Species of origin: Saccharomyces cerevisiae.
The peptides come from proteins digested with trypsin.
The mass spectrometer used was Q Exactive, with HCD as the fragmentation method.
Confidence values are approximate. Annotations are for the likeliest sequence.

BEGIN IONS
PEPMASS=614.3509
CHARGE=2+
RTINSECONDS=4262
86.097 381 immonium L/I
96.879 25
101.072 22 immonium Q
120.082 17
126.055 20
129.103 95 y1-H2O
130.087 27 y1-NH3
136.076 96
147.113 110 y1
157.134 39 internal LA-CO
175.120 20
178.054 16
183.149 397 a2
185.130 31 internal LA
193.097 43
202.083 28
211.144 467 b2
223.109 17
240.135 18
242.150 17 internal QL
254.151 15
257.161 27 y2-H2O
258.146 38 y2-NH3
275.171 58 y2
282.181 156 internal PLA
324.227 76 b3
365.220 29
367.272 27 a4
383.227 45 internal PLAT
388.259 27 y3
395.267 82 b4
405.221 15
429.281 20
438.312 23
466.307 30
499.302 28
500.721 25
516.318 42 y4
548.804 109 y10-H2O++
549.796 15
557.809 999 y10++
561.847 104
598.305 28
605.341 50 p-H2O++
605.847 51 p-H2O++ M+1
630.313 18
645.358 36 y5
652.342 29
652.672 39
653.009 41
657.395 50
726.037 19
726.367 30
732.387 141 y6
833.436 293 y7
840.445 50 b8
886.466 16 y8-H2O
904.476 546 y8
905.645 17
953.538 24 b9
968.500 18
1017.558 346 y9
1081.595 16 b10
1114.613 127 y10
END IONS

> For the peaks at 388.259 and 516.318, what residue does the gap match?
Gap 128.059: glutamine (Q), residue mass 128.059.

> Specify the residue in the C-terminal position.
Lysine, symbol K.

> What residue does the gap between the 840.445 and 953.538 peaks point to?
Observed difference: 113.093. Matching residue: leucine or isoleucine (L/I). Residue mass: 113.084.

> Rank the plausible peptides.
IPLATSEQLQK (very high)

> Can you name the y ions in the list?
y1, y2, y3, y4, y5, y6, y7, y8, y9 and y10.

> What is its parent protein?
ATP-dependent RNA helicase DBP10 (DBP10, Q12389), residues 378 to 388.

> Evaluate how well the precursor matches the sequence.
The calculated m/z comes out at 614.3508, for an error of +0.2 ppm.